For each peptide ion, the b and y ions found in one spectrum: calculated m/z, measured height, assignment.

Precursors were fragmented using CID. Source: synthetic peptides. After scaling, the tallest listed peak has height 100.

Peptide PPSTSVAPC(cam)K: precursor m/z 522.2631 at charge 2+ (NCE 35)
[
1. 147.113;1 "y1"
2. 195.113;4 "b2"
3. 282.145;6 "b3"
4. 287.655;1 "y5(2+)"
5. 307.143;13 "y2"
6. 331.171;1 "y6(2+)"
7. 383.193;5 "b4"
8. 404.196;84 "y3"
9. 425.210;1 "y8(2+)"
10. 470.225;5 "b5"
11. 473.737;100 "y9(2+)"
12. 475.233;30 "y4"
13. 569.293;13 "b6"
14. 574.302;9 "y5"
15. 640.330;67 "b7"
16. 661.334;13 "y6"
17. 737.383;4 "b8"
18. 762.381;17 "y7"
19. 849.413;25 "y8"
20. 897.413;20 "b9"
21. 946.466;45 "y9"
]

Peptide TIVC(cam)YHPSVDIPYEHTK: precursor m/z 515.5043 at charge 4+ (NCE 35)
[
1. 147.113;1 "y1"
2. 172.092;1 "y4(3+)"
3. 193.113;1 "y3(2+)"
4. 215.139;58 "b2"
5. 226.447;1 "y5(3+)"
6. 248.160;2 "y2"
7. 257.635;1 "y4(2+)"
8. 296.492;1 "y7(3+)"
9. 314.207;7 "b3"
10. 367.857;1 "y9(3+)"
11. 385.219;3 "y3"
12. 387.684;100 "b6(2+)"
13. 387.693;100 "y6(2+)"
14. 396.868;1 "y10(3+)"
15. 429.219;8 "y11(3+)"
16. 436.210;1 "b7(2+)"
17. 444.235;75 "y7(2+)"
18. 474.238;3 "b4"
19. 479.726;12 "b8(2+)"
20. 551.282;1 "y9(2+)"
21. 586.774;46 "b10(2+)"
22. 594.798;2 "y10(2+)"
23. 604.619;3 "b15(3+)"
24. 637.301;1 "b5"
25. 638.301;1 "b16(3+)"
26. 643.316;25 "b11(2+)"
27. 643.325;25 "y11(2+)"
28. 653.321;14 "y16(3+)"
29. 677.325;12 "y5"
30. 691.842;1 "b12(2+)"
31. 711.854;3 "y12(2+)"
32. 773.374;1 "b13(2+)"
33. 774.360;56 "b6"
34. 774.378;56 "y6"
35. 793.386;21 "y13(2+)"
36. 837.895;1 "b14(2+)"
37. 873.401;8 "y14(2+)"
38. 887.462;2 "y7"
39. 956.949;1 "b16(2+)"
40. 958.445;31 "b8"
41. 1002.489;1 "y8"
42. 1101.557;1 "y9"
43. 1172.541;3 "b10"
44. 1285.625;1 "b11"
45. 1285.642;1 "y11"
]

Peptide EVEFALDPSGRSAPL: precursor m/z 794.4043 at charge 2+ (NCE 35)
[
1. 229.118;13 "b2"
2. 229.155;13 "y2"
3. 300.192;3 "y3"
4. 344.193;1 "y7(2+)"
5. 358.161;2 "b3"
6. 387.224;1 "y4"
7. 392.719;1 "y8(2+)"
8. 450.233;1 "y9(2+)"
9. 505.229;1 "b4"
10. 542.293;1 "y11(2+)"
11. 543.325;2 "y5"
12. 576.266;9 "b5"
13. 600.346;5 "y6"
14. 601.296;2 "b11(2+)"
15. 615.828;1 "y12(2+)"
16. 680.331;19 "b13(2+)"
17. 680.349;19 "y13(2+)"
18. 687.378;2 "y7"
19. 689.350;15 "b6"
20. 728.857;12 "b14(2+)"
21. 784.431;34 "y8"
22. 804.377;8 "b7"
23. 899.458;32 "y9"
24. 901.430;1 "b8"
25. 988.462;2 "b9"
26. 1012.542;14 "y10"
27. 1045.484;1 "b10"
28. 1083.579;7 "y11"
29. 1201.585;4 "b11"
30. 1230.648;5 "y12"
31. 1288.617;6 "b12"
32. 1359.654;100 "b13"
33. 1359.690;100 "y13"
34. 1456.707;1 "b14"
35. 1458.759;1 "y14"
]

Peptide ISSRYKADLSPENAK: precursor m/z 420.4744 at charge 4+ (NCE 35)
[
1. 147.113;1 "y1"
2. 166.600;1 "y3(2+)"
3. 201.123;3 "b2"
4. 218.150;1 "y2"
5. 231.121;1 "y4(2+)"
6. 279.648;88 "y5(2+)"
7. 288.155;1 "b3"
8. 304.164;1 "b5(2+)"
9. 307.831;1 "b8(3+)"
10. 323.164;3 "y6(2+)"
11. 332.193;4 "y3"
12. 345.526;2 "b9(3+)"
13. 368.211;1 "b6(2+)"
14. 374.536;93 "b10(3+)"
15. 379.706;1 "y7(2+)"
16. 403.730;2 "b7(2+)"
17. 406.887;9 "b11(3+)"
18. 437.219;1 "y8(2+)"
19. 444.257;2 "b4"
20. 449.902;4 "b12(3+)"
21. 461.235;7 "y4"
22. 461.243;7 "b8(2+)"
23. 464.581;1 "y12(3+)"
24. 472.738;1 "y9(2+)"
25. 493.591;3 "y13(3+)"
26. 511.595;2 "b14(3+)"
27. 517.785;24 "b9(2+)"
28. 522.602;8 "y14(3+)"
29. 558.288;67 "y5"
30. 561.301;100 "b10(2+)"
31. 607.320;1 "b5"
32. 618.317;1 "y11(2+)"
33. 645.320;1 "y6"
34. 674.349;1 "b12(2+)"
35. 696.367;1 "y12(2+)"
36. 731.370;1 "b13(2+)"
37. 735.415;1 "b6"
38. 758.404;1 "y7"
39. 783.400;1 "y14(2+)"
40. 806.452;1 "b7"
41. 921.479;1 "b8"
]

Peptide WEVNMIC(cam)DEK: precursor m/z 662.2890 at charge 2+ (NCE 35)
[
1. 276.155;18 "y2"
2. 316.129;45 "b2"
3. 391.182;18 "y3"
4. 398.172;5 "y6(2+)"
5. 415.198;16 "b3"
6. 455.194;1 "y7(2+)"
7. 504.728;4 "y8(2+)"
8. 529.241;8 "b4"
9. 551.213;28 "y4"
10. 569.249;6 "y9(2+)"
11. 664.297;1 "y5"
12. 773.365;12 "b6"
13. 795.338;15 "y6"
14. 909.380;50 "y7"
15. 933.396;7 "b7"
16. 1008.449;100 "y8"
17. 1048.423;22 "b8"
18. 1137.491;6 "y9"
19. 1177.465;10 "b9"
]

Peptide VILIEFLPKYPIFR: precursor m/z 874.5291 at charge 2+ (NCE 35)
[
1. 322.187;1 "y2"
2. 326.244;4 "b3"
3. 435.271;1 "y3"
4. 439.328;2 "b4"
5. 460.771;2 "y7(2+)"
6. 517.313;1 "y8(2+)"
7. 527.339;1 "b9(2+)"
8. 532.324;11 "y4"
9. 568.370;3 "b5"
10. 590.847;4 "y9(2+)"
11. 655.369;6 "y10(2+)"
12. 657.397;1 "b11(2+)"
13. 695.388;8 "y5"
14. 711.911;7 "y11(2+)"
15. 713.939;1 "b12(2+)"
16. 715.439;21 "b6"
17. 768.453;21 "y12(2+)"
18. 787.473;1 "b13(2+)"
19. 823.482;3 "y6"
20. 824.995;2 "y13(2+)"
21. 828.523;9 "b7"
22. 920.535;100 "y7"
23. 925.576;1 "b8"
24. 1033.619;20 "y8"
25. 1053.671;1 "b9"
26. 1180.688;20 "y9"
27. 1216.734;5 "b10"
28. 1309.730;16 "y10"
29. 1313.787;1 "b11"
30. 1422.814;3 "y11"
31. 1426.871;1 "b12"
32. 1535.898;2 "y12"
33. 1573.939;1 "b13"
]

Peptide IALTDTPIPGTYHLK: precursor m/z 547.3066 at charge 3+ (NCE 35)
[
1. 185.128;9 "b2"
2. 199.132;1 "y3(2+)"
3. 260.197;1 "y2"
4. 298.213;4 "b3"
5. 331.187;1 "y5(2+)"
6. 359.698;1 "y6(2+)"
7. 397.256;1 "y3"
8. 399.260;11 "b4"
9. 408.224;67 "y7(2+)"
10. 464.766;1 "y8(2+)"
11. 513.293;4 "y9(2+)"
12. 514.287;3 "b5"
13. 560.319;1 "y4"
14. 563.816;10 "y10(2+)"
15. 615.335;5 "b6"
16. 621.330;14 "y11(2+)"
17. 661.367;1 "y5"
18. 671.854;27 "y12(2+)"
19. 690.862;1 "b13(2+)"
20. 712.388;10 "b7"
21. 718.388;2 "y6"
22. 728.396;100 "y13(2+)"
23. 747.404;1 "b14(2+)"
24. 763.914;20 "y14(2+)"
25. 815.441;38 "y7"
26. 825.472;16 "b8"
27. 928.525;1 "y8"
28. 979.546;1 "b10"
29. 1025.578;2 "y9"
30. 1080.594;1 "b11"
31. 1126.625;1 "y10"
32. 1241.652;1 "y11"
33. 1243.657;1 "b12"
34. 1380.716;1 "b13"
]

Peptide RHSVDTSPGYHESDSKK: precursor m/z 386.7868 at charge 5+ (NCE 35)
[
1. 138.108;1 "y2(2+)"
2. 147.113;9 "y1"
3. 147.587;9 "b2(2+)"
4. 159.760;1 "y4(3+)"
5. 181.624;97 "y3(2+)"
6. 191.103;2 "b3(2+)"
7. 199.103;2 "b5(3+)"
8. 231.785;16 "y6(3+)"
9. 232.786;1 "b6(3+)"
10. 239.137;1 "y4(2+)"
11. 240.638;15 "b4(2+)"
12. 261.796;1 "b7(3+)"
13. 275.208;2 "y2"
14. 277.472;3 "y7(3+)"
15. 282.653;4 "y5(2+)"
16. 294.147;10 "b8(3+)"
17. 294.167;10 "b2"
18. 298.151;20 "b5(2+)"
19. 313.154;1 "b9(3+)"
20. 331.826;2 "y8(3+)"
21. 347.174;4 "y6(2+)"
22. 348.675;33 "b6(2+)"
23. 362.240;4 "y3"
24. 367.509;2 "b10(3+)"
25. 381.199;3 "b3"
26. 392.191;18 "b7(2+)"
27. 412.195;4 "y11(3+)"
28. 413.195;1 "b11(3+)"
29. 415.704;6 "y7(2+)"
30. 440.717;1 "b8(2+)"
31. 445.877;1 "y12(3+)"
32. 456.209;5 "b12(3+)"
33. 469.228;8 "b9(2+)"
34. 477.267;1 "y4"
35. 480.268;6 "b4"
36. 484.220;5 "y13(3+)"
37. 485.220;1 "b13(3+)"
38. 497.235;7 "y8(2+)"
39. 517.242;2 "y14(3+)"
40. 525.746;34 "y9(2+)"
41. 546.253;1 "y15(3+)"
42. 550.760;1 "b10(2+)"
43. 552.573;1 "b15(3+)"
44. 564.299;2 "y5"
45. 574.273;100 "y10(2+)"
46. 595.271;7 "b16(3+)"
47. 595.295;7 "b5"
48. 617.789;18 "y11(2+)"
49. 619.289;4 "b11(2+)"
50. 693.341;1 "y6"
51. 696.342;2 "b6"
52. 725.826;2 "y13(2+)"
53. 783.374;7 "b7"
54. 828.356;1 "b15(2+)"
55. 830.400;1 "y7"
56. 887.406;1 "y16(2+)"
57. 937.449;1 "b9"
58. 993.464;1 "y8"
59. 1050.485;1 "y9"
60. 1100.512;1 "b10"
]

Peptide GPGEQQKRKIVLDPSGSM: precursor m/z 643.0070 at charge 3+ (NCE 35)
[
1. 212.103;1 "b3"
2. 237.090;4 "y2"
3. 294.112;2 "y3"
4. 341.146;1 "b4"
5. 363.182;1 "b7(2+)"
6. 381.144;1 "y4"
7. 441.233;1 "b8(2+)"
8. 469.204;1 "b5"
9. 478.197;33 "y5"
10. 505.281;2 "b9(2+)"
11. 561.823;4 "b10(2+)"
12. 597.263;2 "b6"
13. 601.832;3 "y11(2+)"
14. 611.357;19 "b11(2+)"
15. 665.879;1 "y12(2+)"
16. 667.899;10 "b12(2+)"
17. 706.308;1 "y7"
18. 725.358;87 "b7"
19. 725.412;87 "b13(2+)"
20. 773.939;6 "b14(2+)"
21. 793.938;1 "y14(2+)"
22. 805.376;1 "y8"
23. 817.455;43 "b15(2+)"
24. 845.965;62 "b16(2+)"
25. 858.459;5 "y15(2+)"
26. 881.459;11 "b8"
27. 886.970;5 "y16(2+)"
28. 889.481;100 "b17(2+)"
29. 918.460;1 "y9"
30. 935.496;1 "y17(2+)"
31. 1009.554;1 "b9"
32. 1046.555;1 "y10"
33. 1122.638;1 "b10"
34. 1221.706;1 "b11"
35. 1330.751;1 "y12"
36. 1334.790;1 "b12"
37. 1449.817;1 "b13"
]

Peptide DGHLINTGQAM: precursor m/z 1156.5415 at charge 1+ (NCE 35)
[
1. 349.154;1 "y3"
2. 406.175;1 "y4"
3. 423.199;8 "b4"
4. 507.223;2 "y5"
5. 536.283;28 "b5"
6. 621.266;7 "y6"
7. 650.326;16 "b6"
8. 734.350;16 "y7"
9. 751.373;17 "b7"
10. 808.395;11 "b8"
11. 847.434;5 "y8"
12. 936.453;56 "b9"
13. 984.493;10 "y9"
14. 1007.490;100 "b10"
15. 1041.515;26 "y10"
]

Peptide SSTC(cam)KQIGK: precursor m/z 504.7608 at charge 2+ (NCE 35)
[
1. 147.113;7 "y1"
2. 175.071;28 "b2"
3. 204.134;30 "y2"
4. 223.142;4 "y4(2+)"
5. 276.119;9 "b3"
6. 282.626;4 "b5(2+)"
7. 287.190;8 "y5(2+)"
8. 317.218;33 "y3"
9. 346.655;10 "b6(2+)"
10. 367.205;29 "y6(2+)"
11. 403.197;18 "b7(2+)"
12. 417.729;100 "y7(2+)"
13. 431.708;26 "b8(2+)"
14. 436.150;20 "b4"
15. 445.277;48 "y4"
16. 461.245;78 "y8(2+)"
17. 564.245;23 "b5"
18. 573.372;39 "y5"
19. 692.303;37 "b6"
20. 733.403;56 "y6"
21. 805.387;39 "b7"
22. 834.450;35 "y7"
23. 862.409;40 "b8"
24. 921.482;1 "y8"
]

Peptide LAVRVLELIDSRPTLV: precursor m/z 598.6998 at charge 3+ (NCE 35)
[
1. 185.128;1 "b2"
2. 231.170;1 "y2"
3. 270.187;1 "b5(2+)"
4. 284.197;1 "b3"
5. 293.190;1 "y5(2+)"
6. 326.729;1 "b6(2+)"
7. 332.218;1 "y3"
8. 391.250;1 "b7(2+)"
9. 394.219;1 "y7(2+)"
10. 429.271;29 "y4"
11. 440.298;1 "b4"
12. 447.792;9 "b8(2+)"
13. 450.761;2 "y8(2+)"
14. 504.334;21 "b9(2+)"
15. 507.303;2 "y9(2+)"
16. 539.366;1 "b5"
17. 561.848;4 "b10(2+)"
18. 571.824;2 "y10(2+)"
19. 585.372;2 "y5"
20. 605.364;1 "b11(2+)"
21. 628.366;1 "y11(2+)"
22. 652.450;2 "b6"
23. 672.404;6 "y6"
24. 683.414;100 "b12(2+)"
25. 731.941;1 "b13(2+)"
26. 755.951;1 "y13(2+)"
27. 781.493;4 "b7"
28. 782.464;15 "b14(2+)"
29. 787.431;24 "y7"
30. 805.485;2 "y14(2+)"
31. 839.007;68 "b15(2+)"
32. 894.577;11 "b8"
33. 900.515;3 "y8"
34. 1007.661;1 "b9"
35. 1013.599;1 "y9"
36. 1122.688;1 "b10"
37. 1142.642;1 "y10"
]